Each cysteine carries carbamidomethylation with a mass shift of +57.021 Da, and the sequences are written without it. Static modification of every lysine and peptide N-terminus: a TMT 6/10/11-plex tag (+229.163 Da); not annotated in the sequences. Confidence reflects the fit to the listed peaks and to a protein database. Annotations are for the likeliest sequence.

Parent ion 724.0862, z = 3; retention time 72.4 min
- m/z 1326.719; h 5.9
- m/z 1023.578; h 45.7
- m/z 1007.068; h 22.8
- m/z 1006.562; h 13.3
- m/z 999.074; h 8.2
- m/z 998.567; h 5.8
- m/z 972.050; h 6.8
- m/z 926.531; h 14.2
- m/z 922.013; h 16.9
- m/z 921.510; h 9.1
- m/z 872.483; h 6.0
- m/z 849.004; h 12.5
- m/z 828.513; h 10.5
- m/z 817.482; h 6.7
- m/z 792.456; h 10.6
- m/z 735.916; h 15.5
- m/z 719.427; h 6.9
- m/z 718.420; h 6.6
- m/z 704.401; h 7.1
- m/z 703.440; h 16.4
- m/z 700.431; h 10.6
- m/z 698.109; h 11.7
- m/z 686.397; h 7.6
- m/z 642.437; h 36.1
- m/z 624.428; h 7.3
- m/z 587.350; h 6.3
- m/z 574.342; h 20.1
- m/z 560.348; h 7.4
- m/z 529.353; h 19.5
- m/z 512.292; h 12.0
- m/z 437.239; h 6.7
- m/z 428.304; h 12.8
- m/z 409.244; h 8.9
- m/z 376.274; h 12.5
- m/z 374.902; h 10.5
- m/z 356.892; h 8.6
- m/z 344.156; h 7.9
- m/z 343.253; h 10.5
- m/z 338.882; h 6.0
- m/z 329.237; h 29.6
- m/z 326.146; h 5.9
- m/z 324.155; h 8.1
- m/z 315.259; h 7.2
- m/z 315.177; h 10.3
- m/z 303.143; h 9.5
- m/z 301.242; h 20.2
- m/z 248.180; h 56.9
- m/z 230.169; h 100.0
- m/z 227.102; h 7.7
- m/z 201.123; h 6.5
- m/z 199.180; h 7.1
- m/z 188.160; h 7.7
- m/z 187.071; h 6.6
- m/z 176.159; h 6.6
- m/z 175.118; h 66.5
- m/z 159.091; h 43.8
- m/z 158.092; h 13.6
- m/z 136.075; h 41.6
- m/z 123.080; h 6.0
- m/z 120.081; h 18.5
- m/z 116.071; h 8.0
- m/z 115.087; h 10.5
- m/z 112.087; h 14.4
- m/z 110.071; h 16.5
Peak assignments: 175.118 = y(1) +R | 587.350 = y(5) | 700.431 = y(6) +L | 926.531 = y(8) +PE | 1023.578 = y(9) +P | 512.292 = y(9)(2+) | 921.510 = y(15)(2+) | 329.237 = b(1) +V | 428.304 = b(2) +V | 529.353 = b(3) +T | 642.437 = b(4) +L | 828.513 = b(5) +W | 574.342 = b(7)(2+) +YR | 735.916 = b(10)(2+) +PPE | 792.456 = b(11)(2+) +L | 849.004 = b(12)(2+) +L | 998.567 = b(15)(2+) +LGE | 158.092 = y(1)-NH3 | 344.156 = y(3)-NH3 | 1006.562 = y(9)-NH3 | 624.428 = b(4)-H2O | 301.242 = a(1) | 187.071 = int(GE) | 201.123 = int(VT) | 227.102 = int(PE) | 324.155 = int(PPE) | 437.239 = int(PPEL) | 112.087 = Imm-R-NH3 | 136.075 = Imm-Y | 159.091 = Imm-W | 230.169 = cleaved tag | 922.013 = y(15)(2+) isotope | 999.074 = b(15)(2+) isotope
Interpretation: VVTLWYRPPELLLGER (prob. 99%)
Molecular formula: C100[13C]4H165N24[15N]O25
Mass error: -6.7 ppm
Explained intensity: 66%
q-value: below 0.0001
Protein: Cyclin-dependent kinase 9 (Cdk9, Q99J95)
Position in protein: 189-204
Species: Mus musculus
Observed mass: 2169.237 Da
Order not fixed by the main ion series: Y6-R7, P9-E10, L13-E15

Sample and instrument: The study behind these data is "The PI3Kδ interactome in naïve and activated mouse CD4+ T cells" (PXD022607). Taxonomy: Mus musculus. Sample details: material: CD4+ T cell blasts; extract: streptavidin affinity purification; mixed: p110δ-AviTag vs control pull-down, unstimulated vs TCR-stimulated. Proteins were proteolysed with trypsin. Instrument: Q Exactive Plus; fragmentation: HCD.